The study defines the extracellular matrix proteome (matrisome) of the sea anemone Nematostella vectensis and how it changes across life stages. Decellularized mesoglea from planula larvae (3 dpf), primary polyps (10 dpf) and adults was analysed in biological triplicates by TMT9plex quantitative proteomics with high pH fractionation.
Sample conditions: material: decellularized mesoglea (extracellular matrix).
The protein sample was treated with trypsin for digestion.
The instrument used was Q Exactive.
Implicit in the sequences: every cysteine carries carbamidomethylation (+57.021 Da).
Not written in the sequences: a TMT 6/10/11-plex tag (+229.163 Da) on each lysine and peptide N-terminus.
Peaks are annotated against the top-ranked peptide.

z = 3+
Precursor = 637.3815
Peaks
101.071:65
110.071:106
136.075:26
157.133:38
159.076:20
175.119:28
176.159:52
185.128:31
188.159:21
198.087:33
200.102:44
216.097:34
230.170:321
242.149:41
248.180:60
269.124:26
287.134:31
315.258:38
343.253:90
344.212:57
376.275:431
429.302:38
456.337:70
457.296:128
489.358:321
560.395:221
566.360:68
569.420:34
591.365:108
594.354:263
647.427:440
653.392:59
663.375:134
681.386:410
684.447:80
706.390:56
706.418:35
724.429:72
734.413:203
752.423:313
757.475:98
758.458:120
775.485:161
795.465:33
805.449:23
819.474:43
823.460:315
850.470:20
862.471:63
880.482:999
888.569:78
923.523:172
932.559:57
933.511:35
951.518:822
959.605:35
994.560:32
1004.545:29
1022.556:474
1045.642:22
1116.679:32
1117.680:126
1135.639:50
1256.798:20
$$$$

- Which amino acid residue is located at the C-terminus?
  K, that is, lysine.

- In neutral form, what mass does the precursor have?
  First m/z − 1.00728, then × 3: 1909.123 Da.

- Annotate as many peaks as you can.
  101.071 is imm Q | 110.071 is imm H | 157.133 is internal-AL-CO | 159.076 is internal-SA | 185.128 is internal-AL | 198.087 is internal-QS-H2O | 200.102 is internal-AAG | 216.097 is internal-QS | 230.170 is cleaved tag | 242.149 is internal-LQ | 269.124 is internal-QSA-H2O | 287.134 is internal-QSA | 344.212 is b(1) | 376.275 is y(1) | 429.302 is a(2) | 457.296 is b(2) | 489.358 is y(2) | 560.395 is y(3) | 566.360 is a(3) | 594.354 is b(3) | 647.427 is y(4) | 653.392 is a(4) | 663.375 is b(4)-H2O | 681.386 is b(4) | 724.429 is a(5) | 734.413 is b(5)-H2O | 752.423 is b(5) | 757.475 is y(5)-H2O | 758.458 is y(5)-NH3 | 775.485 is y(5) | 795.465 is a(6) | 805.449 is b(6)-H2O | 823.460 is b(6) | 862.471 is b(7)-H2O | 880.482 is b(7) | 888.569 is y(6) | 923.523 is a(8) | 933.511 is b(8)-H2O | 951.518 is b(8) | 959.605 is y(7) | 994.560 is a(9) | 1004.545 is b(9)-H2O | 1022.556 is b(9) | 1135.639 is b(10)

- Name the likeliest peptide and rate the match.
  NIHSAAGAALQSALK
Reliability: 0.99

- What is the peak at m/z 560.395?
  The m/z 560.395 peak is y(3), meaning the last 3 residues (ALK), charge 1+.

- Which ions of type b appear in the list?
  b1, b2, b3, b4, b5, b6, b7, b8, b9 and b10.

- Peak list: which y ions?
  y1, y2, y3, y4, y5, y6 and y7.